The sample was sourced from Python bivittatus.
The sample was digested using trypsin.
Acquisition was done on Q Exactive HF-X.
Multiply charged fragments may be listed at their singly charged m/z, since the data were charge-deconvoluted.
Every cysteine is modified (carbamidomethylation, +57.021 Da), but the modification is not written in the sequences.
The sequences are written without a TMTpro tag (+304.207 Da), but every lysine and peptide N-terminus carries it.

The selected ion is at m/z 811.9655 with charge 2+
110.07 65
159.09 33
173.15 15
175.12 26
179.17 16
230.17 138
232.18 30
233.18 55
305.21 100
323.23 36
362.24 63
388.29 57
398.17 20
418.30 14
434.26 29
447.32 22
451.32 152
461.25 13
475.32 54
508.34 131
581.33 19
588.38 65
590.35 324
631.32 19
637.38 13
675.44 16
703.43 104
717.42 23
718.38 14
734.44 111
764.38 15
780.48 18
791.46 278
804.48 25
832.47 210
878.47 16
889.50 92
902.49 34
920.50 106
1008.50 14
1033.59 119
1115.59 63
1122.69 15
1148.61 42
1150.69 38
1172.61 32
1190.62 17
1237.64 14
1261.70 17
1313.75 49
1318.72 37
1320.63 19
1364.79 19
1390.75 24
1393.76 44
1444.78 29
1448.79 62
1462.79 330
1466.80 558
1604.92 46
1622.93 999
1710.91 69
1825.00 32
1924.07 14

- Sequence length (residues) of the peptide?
  A total of 10 residues.

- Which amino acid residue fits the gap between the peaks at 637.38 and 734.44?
  The difference is 97.06, which corresponds to proline (P), residue mass 97.05.

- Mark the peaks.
  451.32 [y1]; 508.34 [y2]; 637.38 [y3]; 734.44 [y4]; 791.46 [y5]; 920.50 [y6]; 1033.59 [y7]; 1148.61 [y8]; 1261.70 [y9]; 362.24 [b1]; 475.32 [b2]; 590.35 [b3]; 703.43 [b4]; 832.47 [b5]; 889.50 [b6]; 1115.59 [b8]; 1172.61 [b9]; 902.49 [y6-H2O]; 447.32 [a2]; 675.44 [a4]; 804.48 [a5]; 1622.93 [precursor]; 305.21 [cleaved tag]

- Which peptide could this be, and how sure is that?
  * GLDIEGPEGK | confident, 99%